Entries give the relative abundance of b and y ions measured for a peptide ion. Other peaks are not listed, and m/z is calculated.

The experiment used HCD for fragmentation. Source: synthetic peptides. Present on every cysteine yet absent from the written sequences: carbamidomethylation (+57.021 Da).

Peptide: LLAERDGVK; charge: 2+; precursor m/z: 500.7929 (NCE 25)
147.113: 44 [y1]
227.175: 51 [b2]
246.181: 3 [y2]
287.669: 1 [y5^2+]
298.213: 7 [b3]
303.203: 61 [y3]
352.190: 1 [y6^2+]
378.206: 1 [b7^2+]
387.709: 28 [y7^2+]
418.230: 3 [y4]
427.255: 3 [b4]
427.740: 1 [b8^2+]
444.251: 56 [y8^2+]
574.331: 10 [y5]
583.356: 3 [b5]
698.383: 45 [b6]
703.373: 11 [y6]
755.405: 6 [b7]
774.410: 100 [y7]
854.473: 40 [b8]
887.495: 12 [y8]

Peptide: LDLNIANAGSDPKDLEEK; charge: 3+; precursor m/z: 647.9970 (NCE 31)
147.113: 19 [y1]
229.118: 40 [b2]
276.155: 15 [y2]
342.202: 11 [b3]
405.198: 3 [y3]
429.732: 27 [y7^2+]
456.245: 22 [b4]
518.282: 11 [y4]
559.272: 11 [y10^2+]
569.329: 10 [b5]
594.791: 16 [y11^2+]
633.309: 7 [y5]
651.812: 41 [y12^2+]
687.331: 100 [y13^2+]
743.873: 39 [y14^2+]
800.894: 31 [y15^2+]
857.436: 26 [y16^2+]
858.457: 56 [y7]
914.950: 15 [y17^2+]
969.500: 5 [b10]
1060.516: 3 [y9]
1117.537: 16 [y10]
1188.574: 7 [y11]
1302.617: 7 [y12]
1373.654: 8 [y13]

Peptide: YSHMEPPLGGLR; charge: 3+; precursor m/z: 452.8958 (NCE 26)
173.116: 1 [y3^2+]
175.119: 4 [y1]
201.627: 1 [y4^2+]
251.103: 1 [b2]
288.203: 1 [y2]
306.695: 8 [y6^2+]
324.626: 3 [b5^2+]
345.224: 6 [y3]
355.221: 22 [y7^2+]
373.152: 42 [b6^2+]
388.162: 6 [b3]
402.246: 100 [y4]
421.679: 50 [b7^2+]
478.221: 3 [b8^2+]
506.731: 1 [b9^2+]
515.330: 37 [y5]
519.202: 4 [b4]
535.242: 1 [b10^2+]
553.792: 1 [y10^2+]
597.308: 1 [y11^2+]
612.383: 27 [y6]
648.245: 19 [b5]
709.436: 2 [y7]
745.297: 27 [b6]
838.478: 1 [y8]
842.350: 1 [b7]
955.434: 1 [b8]
969.519: 1 [y9]